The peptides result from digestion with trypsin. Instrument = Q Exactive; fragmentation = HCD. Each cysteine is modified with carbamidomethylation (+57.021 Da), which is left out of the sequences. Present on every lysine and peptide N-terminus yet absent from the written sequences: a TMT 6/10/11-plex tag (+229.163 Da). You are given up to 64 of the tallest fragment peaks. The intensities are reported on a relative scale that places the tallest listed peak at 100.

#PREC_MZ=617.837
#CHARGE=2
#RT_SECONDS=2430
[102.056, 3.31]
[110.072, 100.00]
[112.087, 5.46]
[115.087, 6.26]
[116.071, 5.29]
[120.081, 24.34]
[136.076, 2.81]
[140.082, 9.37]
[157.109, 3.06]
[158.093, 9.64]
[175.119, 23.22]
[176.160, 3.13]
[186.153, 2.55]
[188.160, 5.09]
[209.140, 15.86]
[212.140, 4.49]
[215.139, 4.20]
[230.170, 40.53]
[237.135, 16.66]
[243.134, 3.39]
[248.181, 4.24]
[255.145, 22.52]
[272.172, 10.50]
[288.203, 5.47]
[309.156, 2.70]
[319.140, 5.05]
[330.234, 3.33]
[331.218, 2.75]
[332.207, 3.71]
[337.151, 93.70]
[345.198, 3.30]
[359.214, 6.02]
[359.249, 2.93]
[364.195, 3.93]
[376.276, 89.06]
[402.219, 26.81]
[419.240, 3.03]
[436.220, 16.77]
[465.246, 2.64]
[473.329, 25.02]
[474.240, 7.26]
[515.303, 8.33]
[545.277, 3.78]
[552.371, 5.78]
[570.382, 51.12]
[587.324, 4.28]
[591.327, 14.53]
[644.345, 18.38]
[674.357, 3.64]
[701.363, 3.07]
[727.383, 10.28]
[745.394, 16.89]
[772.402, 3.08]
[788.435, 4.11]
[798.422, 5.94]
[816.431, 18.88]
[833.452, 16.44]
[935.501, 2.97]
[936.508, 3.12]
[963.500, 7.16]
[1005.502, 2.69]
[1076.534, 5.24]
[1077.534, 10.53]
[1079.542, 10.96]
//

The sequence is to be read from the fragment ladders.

Precursor at m/z 617.837 and 2+, hence neutral mass 1233.659 Da.

With water plus a proton (19.018) as the starting point, the y ladder from the C-terminus reads:
y1 175.119: +156.101 = R
y2 272.172: +97.053 = P
y3 419.240: +147.068 = F
y5 591.327: +172.087 = a gap, perhaps A + T
y7 833.452: +242.125 = a gap, perhaps E + L/I
Gap from the last y ion to MH+: 401.21 = a gap, perhaps D + G, after taking off the terminal +229.16

For the b series, read from the N-terminus and start from a proton (1.007):
b2 402.219: +401.212 = a gap, perhaps D + G, after taking off the terminal +229.16
b3 515.303: +113.084 = L/I
b4 644.345: +129.042 = E
b5 745.394: +101.049 = T
b6 816.431: +71.037 = A
b7 963.500: +147.069 = F
From: last b ion; to: whole peptide (MH+ - H2O); difference: 253.16 = a gap, perhaps P + R

Result: [401.212]LETAFPR, incomplete where a mass is shown. L is written for L/I.

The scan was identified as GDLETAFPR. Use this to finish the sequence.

401.212 = [TMT6plex]-GD (calculated 401.211)
Calculated mass 1233.656 Da; observed 1233.659 Da.

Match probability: 0.99
Fragment matches: 175.119 is y1, 272.172 is y2, 419.240 is y3, 591.327 is y5, 833.452 is y7, 402.219 is b2, 515.303 is b3, 644.345 is b4, 745.394 is b5, 816.431 is b6, 963.500 is b7, 157.109 is y1-18, 158.093 is y1-17, 255.145 is y2-17, 727.383 is b5-18, 798.422 is b6-18, 788.435 is a6, 935.501 is a7, 102.056 is imm(E), 112.087 is imm(R-17), 120.081 is imm(F), 230.170 is intact tag, 936.508 is a7 isotope